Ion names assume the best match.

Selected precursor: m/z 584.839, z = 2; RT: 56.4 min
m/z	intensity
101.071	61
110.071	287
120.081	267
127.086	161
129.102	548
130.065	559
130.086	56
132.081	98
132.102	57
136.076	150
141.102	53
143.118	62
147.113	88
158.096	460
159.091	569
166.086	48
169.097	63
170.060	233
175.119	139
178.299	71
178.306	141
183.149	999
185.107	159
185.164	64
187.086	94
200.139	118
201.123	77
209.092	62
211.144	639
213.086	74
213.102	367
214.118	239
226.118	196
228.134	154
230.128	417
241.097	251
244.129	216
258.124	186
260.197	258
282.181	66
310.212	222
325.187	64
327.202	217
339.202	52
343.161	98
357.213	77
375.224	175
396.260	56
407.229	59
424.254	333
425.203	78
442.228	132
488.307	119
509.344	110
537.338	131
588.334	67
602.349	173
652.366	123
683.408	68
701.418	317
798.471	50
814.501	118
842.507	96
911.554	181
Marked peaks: y1 +L at 132.10; y2 +K at 260.20; y3 +D at 375.22; y4 +L at 488.31; y5 +N at 602.35; y6 +V at 701.42; y7 +I at 814.50; y8 +P at 911.55; b2 +WA at 258.12; y3-H2O at 357.21; y6-H2O at 683.41; a2 at 230.13; int API at 282.18; int PIV at 310.21; int IVN at 327.20; int NLD at 343.16; int PIVN at 424.25; int VNLD at 442.23; int PIVNL at 537.34; int PIVNLD at 652.37; imm W at 159.09
Peptide: WAPIVNLDKL [0.99]
Molecular formula: C56H89N13O14; Calculated monoisotopic mass: 1167.6652 Da; Share of listed intensity explained: 34%; Bond coverage: 8 of 9; Taxon: Scylla paramamosain; Specificity: one end was not made by the enzyme; Stretches of unproven order: W1-A2

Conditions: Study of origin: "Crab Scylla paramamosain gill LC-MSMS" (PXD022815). Sample origin: Scylla paramamosain. Proteins were digested with trypsin. Note that the data were acquired on Orbitrap Fusion Lumos with HCD fragmentation.